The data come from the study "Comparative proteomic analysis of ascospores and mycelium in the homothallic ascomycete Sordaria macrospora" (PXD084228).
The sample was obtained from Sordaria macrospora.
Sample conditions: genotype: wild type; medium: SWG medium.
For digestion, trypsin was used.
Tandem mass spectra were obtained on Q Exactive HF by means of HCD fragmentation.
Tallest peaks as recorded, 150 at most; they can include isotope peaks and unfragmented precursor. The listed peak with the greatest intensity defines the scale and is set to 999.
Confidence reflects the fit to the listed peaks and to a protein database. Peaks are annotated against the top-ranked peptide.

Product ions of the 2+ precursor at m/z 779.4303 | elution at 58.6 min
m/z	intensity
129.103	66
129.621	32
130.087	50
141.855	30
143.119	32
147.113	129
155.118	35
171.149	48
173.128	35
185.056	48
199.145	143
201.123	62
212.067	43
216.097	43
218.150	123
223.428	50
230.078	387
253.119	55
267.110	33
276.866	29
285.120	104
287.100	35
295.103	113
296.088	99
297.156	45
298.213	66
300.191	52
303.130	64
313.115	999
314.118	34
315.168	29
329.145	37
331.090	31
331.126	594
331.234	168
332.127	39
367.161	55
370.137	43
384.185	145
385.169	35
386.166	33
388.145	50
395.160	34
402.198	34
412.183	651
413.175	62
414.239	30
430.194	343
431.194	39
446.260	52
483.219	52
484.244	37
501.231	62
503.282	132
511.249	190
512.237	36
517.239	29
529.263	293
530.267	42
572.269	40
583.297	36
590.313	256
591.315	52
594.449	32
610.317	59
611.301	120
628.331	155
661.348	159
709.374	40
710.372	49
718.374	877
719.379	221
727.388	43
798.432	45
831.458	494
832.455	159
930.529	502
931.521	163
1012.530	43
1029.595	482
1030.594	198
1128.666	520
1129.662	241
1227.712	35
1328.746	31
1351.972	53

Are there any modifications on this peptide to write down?
Modifications to report: none.

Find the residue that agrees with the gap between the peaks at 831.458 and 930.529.
Taking the difference yields 99.071, in agreement with valine (V), residue mass 99.068.

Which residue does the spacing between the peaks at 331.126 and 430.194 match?
Here the gap is 99.068, a match for valine (V) with its residue mass of 99.068.

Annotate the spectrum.
313.115 b3-H2O, 718.374 y8, 412.183 b4-H2O, 331.126 b3, 1128.666 y12, 930.529 y10, 831.458 y9, 1029.595 y11, 230.078 b2, 430.194 b4, 529.263 b5, 590.313 y6, 1129.662 y12 isotope, 719.379 y8 isotope, 1030.594 y11 isotope, 511.249 b5-H2O, 331.234 y3, 661.348 y7, 832.455 y9 isotope, 628.331 b6, 199.145 VV internal, 503.282 y5, 147.113 y1, 218.150 y2, 611.301 b6-NH3, 129.103 y1-H2O, 298.213 VVV internal, 303.130 a3, 201.123 y2-NH3, 610.317 b6-H2O, 591.315 y6 isotope, 300.191 TVV internal, 446.260 y4, 130.087 y1-NH3, 710.372 b7-NH3, 171.149 VV-CO internal, 297.156 NTV-H2O internal, 216.097 NT internal, 212.067 b2-H2O, 530.267 b5 isotope, 332.127 b3 isotope, 431.194 b4 isotope, 512.237 b5-NH3, 314.118 b3-H2O isotope, 402.198 a4, 315.168 NTV internal

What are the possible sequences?
DNTVVVVLGASGDLAK, probability 99%